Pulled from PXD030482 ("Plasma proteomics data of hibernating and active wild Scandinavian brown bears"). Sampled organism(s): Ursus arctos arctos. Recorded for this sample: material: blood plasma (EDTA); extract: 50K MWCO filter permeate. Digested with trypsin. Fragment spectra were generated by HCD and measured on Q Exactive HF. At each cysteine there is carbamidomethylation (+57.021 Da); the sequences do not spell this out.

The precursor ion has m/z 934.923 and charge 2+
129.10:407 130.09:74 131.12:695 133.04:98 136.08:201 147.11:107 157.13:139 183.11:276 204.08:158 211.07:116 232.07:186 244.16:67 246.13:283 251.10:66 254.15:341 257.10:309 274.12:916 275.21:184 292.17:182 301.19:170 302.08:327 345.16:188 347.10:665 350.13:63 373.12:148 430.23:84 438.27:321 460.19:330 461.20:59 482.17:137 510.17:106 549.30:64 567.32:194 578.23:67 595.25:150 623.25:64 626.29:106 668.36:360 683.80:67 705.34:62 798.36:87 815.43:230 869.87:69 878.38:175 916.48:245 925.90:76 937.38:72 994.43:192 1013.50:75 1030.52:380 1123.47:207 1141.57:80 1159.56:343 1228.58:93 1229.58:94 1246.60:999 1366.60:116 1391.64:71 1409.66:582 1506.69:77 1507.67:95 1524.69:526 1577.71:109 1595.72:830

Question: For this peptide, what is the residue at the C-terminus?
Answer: Residue: lysine (K).

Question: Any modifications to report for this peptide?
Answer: No reportable modification.

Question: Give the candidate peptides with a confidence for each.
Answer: LCADYSENTFTEYKK (almost certain)

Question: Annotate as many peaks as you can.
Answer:
147.11 → y(1)+
275.21 → y(2)+
438.27 → y(3)+
567.32 → y(4)+
668.36 → y(5)+
815.43 → y(6)+
916.48 → y(7)+
1030.52 → y(8)+
1159.56 → y(9)+
1246.60 → y(10)+
1409.66 → y(11)+
705.34 → y(11)++
1524.69 → y(12)+
1595.72 → y(13)+
798.36 → y(13)++
878.38 → y(14)++
274.12 → b(2)+
345.16 → b(3)+
460.19 → b(4)+
623.25 → b(5)+
129.10 → y(1)-H2O+
130.09 → y(1)-NH3+
549.30 → y(4)-H2O+
1013.50 → y(8)-NH3+
1228.58 → y(10)-H2O+
1229.58 → y(10)-NH3+
1391.64 → y(11)-H2O+
1506.69 → y(12)-H2O+
1507.67 → y(12)-NH3+
1577.71 → y(13)-H2O+
869.87 → y(14)-NH3++
246.13 → a(2)+
595.25 → a(5)+
204.08 → internal-CA-CO
232.07 → internal-CA
251.10 → internal-YS
292.17 → internal-YK
347.10 → internal-CAD
350.13 → internal-ADY
510.17 → internal-CADY
133.04 → imm(C(cam))
136.08 → imm(Y)

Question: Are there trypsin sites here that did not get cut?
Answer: Missed after K14; count 1.

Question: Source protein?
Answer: Vitamin D-binding protein (GC, Q3MHN5, Bos taurus), residues 405 to 419; the same sequence is also encoded elsewhere (other genes: 2).

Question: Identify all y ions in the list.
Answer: y1, y2, y3, y4, y5, y6, y7, y8, y9, y10, y11, y12, y13 and y14.